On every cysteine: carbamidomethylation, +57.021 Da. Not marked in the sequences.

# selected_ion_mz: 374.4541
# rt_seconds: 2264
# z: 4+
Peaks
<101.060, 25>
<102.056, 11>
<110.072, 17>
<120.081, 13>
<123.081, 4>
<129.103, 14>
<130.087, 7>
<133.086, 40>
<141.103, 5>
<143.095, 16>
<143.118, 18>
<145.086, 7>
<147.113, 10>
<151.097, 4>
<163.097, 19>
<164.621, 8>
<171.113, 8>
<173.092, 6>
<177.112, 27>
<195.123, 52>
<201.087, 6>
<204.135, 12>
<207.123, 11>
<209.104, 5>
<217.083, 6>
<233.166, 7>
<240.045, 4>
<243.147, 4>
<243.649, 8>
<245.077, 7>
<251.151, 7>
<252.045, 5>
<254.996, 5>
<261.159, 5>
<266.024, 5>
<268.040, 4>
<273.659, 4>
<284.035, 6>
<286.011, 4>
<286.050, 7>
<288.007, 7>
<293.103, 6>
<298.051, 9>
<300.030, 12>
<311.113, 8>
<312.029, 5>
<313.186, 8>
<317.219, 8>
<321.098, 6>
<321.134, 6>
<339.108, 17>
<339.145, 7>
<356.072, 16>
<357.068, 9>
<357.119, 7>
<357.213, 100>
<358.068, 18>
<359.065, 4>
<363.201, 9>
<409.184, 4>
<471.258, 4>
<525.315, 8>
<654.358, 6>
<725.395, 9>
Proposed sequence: K(+114.04)LDEAVAEAHLGK
Match probability: 0.90
Close rivals: -
Mods: a diglycine remnant of ubiquitin on K1
Formula: C64H107N19O22
Matched intensity: 16%
Bond coverage: 7 of 12
Protein: Adenosylhomocysteinase (AHCY, P23526)
Residues: 389-401
Organism: Homo sapiens
Neutral mass: 1493.787 Da
Peak assignments:
- immonium E, 102.056
- immonium H, 110.072
- y1-H2O, 129.103
- y1-NH3, 130.087
- y1, 147.113
- y2, 204.135
- y3, 317.219
- y7^2, 363.201
- b3, 471.258
- y5, 525.315
- y6, 654.358
- y7, 725.395

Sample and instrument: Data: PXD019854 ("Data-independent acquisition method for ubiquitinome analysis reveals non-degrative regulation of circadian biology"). Sample from Homo sapiens. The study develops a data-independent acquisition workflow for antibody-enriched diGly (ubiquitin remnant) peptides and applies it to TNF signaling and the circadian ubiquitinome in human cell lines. Lysis in SDC buffer, reduction/alkylation, trypsin/LysC digestion; basic reversed-phase fractionation into 96 fractions concatenated into pools; K-ε-GG antibody diGly enrichment; nanoLC (50 cm C18) on Q Exactive HF-X, DDA Top12 HCD for library. The peptides come from proteins digested with trypsin. Fragmentation | HCD.